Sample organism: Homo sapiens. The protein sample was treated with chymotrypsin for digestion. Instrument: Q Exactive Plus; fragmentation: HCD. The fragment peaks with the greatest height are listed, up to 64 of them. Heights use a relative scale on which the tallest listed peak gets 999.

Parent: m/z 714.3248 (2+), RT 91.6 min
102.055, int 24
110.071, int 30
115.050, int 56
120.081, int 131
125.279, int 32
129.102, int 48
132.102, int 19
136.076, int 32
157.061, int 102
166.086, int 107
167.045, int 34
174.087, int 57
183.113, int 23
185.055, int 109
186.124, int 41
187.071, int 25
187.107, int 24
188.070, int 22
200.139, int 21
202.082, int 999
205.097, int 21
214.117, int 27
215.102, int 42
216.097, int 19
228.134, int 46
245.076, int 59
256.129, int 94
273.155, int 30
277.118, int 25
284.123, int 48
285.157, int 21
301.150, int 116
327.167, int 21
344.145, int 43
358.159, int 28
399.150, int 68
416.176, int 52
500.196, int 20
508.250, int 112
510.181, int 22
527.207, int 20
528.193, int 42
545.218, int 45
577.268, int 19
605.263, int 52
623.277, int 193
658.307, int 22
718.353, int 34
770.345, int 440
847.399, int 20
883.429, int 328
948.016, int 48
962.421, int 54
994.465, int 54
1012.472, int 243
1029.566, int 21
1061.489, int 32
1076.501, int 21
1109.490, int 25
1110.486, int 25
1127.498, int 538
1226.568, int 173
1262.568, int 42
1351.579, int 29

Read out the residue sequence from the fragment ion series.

The precursor, m/z 714.3248 with charge state 2+, has neutral mass 1426.635 Da.

In the y series, reading runs from the C-terminus and begins at water plus a proton (19.018):
y1 166.086: +147.068 = F
y 508.250: +342.164 = a mass that would fit R + W
y 623.277: +115.027 = D
y 770.345: +147.068 = F
y 883.429: +113.084 = L/I
y 1012.472: +129.043 = E
y 1127.498: +115.026 = D
y 1226.568: +99.070 = V
End of the y ladder to MH+: 201.07 = a mass that would fit N + S

b series, N-terminal residue first, counted from a proton (1.007):
b2 202.082: +201.075 = a mass that would fit N + S
b3 301.150: +99.068 = V
b4 416.176: +115.026 = D
b5 545.218: +129.042 = E
b6 658.307: +113.089 = L/I
b 1076.501: +418.194 = an unassigned stretch
b 1262.568: +186.067 = a mass that would fit W, or A + D, or E + G
Spacing between the final b ion and MH+ minus water: 147.06 = F

Joining the ladders at b 1076.501 and y 508.250: 156.10 = R

What the steps support is <201.075>VDELFDR<186.067>F; they leave the rest open. L stands for leucine or isoleucine, which have the same mass.

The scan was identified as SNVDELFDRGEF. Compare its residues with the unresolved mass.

SN accounts for the 201.075 gap (calc. 201.075).
GE accounts for the 186.067 gap (calc. 186.064).
Total: 1426.636 Da calculated, 1426.635 Da from the precursor.

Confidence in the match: 99%
Fragment annotation: 166.086 = y1 | 508.250 = y4 | 623.277 = y5 | 770.345 = y6 | 883.429 = y7 | 1012.472 = y8 | 1127.498 = y9 | 1226.568 = y10 | 202.082 = b2 | 301.150 = b3 | 416.176 = b4 | 545.218 = b5 | 658.307 = b6 | 1076.501 = b9 | 1262.568 = b11 | 277.118 = y2-H2O | 605.263 = y5-H2O | 994.465 = y8-H2O | 1109.490 = y9-H2O | 185.055 = b2-NH3 | 284.123 = b3-NH3 | 399.150 = b4-NH3 | 527.207 = b5-H2O | 528.193 = b5-NH3 | 174.087 = a2 | 273.155 = a3 | 186.124 = internal NV-CO | 187.071 = internal GE | 187.107 = internal VD-CO | 214.117 = internal NV | 215.102 = internal VD | 245.076 = internal DE | 344.145 = internal VDE | 358.159 = internal DEL | 102.055 = Imm-E | 120.081 = Imm-F | 1110.486 = y9-H2O isotope